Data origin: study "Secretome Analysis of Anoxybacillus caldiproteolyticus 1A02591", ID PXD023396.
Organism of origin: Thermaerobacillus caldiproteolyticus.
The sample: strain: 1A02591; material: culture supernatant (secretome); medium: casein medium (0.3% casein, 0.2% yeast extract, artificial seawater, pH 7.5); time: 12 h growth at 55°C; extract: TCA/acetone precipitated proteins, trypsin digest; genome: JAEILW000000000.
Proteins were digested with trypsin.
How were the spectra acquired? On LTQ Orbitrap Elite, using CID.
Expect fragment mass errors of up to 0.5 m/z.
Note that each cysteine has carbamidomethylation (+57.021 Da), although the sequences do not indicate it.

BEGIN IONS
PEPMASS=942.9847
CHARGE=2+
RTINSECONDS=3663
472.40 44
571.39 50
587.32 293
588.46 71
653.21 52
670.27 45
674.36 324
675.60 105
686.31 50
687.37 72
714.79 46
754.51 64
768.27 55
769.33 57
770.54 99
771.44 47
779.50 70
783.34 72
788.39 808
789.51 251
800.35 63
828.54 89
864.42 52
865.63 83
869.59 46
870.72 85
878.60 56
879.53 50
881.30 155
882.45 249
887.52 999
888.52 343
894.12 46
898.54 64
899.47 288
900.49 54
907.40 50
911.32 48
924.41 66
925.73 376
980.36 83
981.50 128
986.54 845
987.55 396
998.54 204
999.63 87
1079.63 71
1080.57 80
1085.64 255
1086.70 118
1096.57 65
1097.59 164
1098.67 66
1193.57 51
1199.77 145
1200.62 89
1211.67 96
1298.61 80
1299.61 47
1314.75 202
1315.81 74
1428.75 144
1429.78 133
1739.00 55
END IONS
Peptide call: IVDENN[Deamidated]NVVVNSPETIK
Est. probability: 0.90
Not ruled out: IVDENNN[Deamidated]VVVNSPETIK, probability 0.10
Positional isomers that this scan does not fully resolve.
Mods: deamidation on N6 | Molecular formula: C80H133N21O31 | Precursor mass error: +3.8 ppm | Bonds covered: 11 of 16 | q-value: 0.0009
Annotated peaks, assuming the first:
y4-H2O	472.40
b5	571.39
y5	587.32
y5 M+1	588.46
y6	674.36
b6	686.31
y14-H2O(2+) or y7-H2O	770.54
y14(2+)	779.50
b7-NH3	783.34
y7	788.39
y7 M+1	789.51
b7	800.35
y8-H2O	869.59
b8-NH3	882.45
y8	887.52
y8 M+1	888.52
b8	899.47
b8 M+1	900.49
b9-NH3	981.50
y9	986.54
y9 M+1	987.55
b9	998.54
b9 M+1	999.63
b10-H2O	1079.63
b10-NH3	1080.57
y10	1085.64
y10 M+1	1086.70
b10	1097.59
b10 M+1	1098.67
b11-H2O	1193.57
y11	1199.77
y11 M+1	1200.62
b11	1211.67
b12	1298.61
b12 M+1	1299.61
y12	1314.75
y12 M+1	1315.81
y13	1428.75
y13 M+1	1429.78
b16	1739.00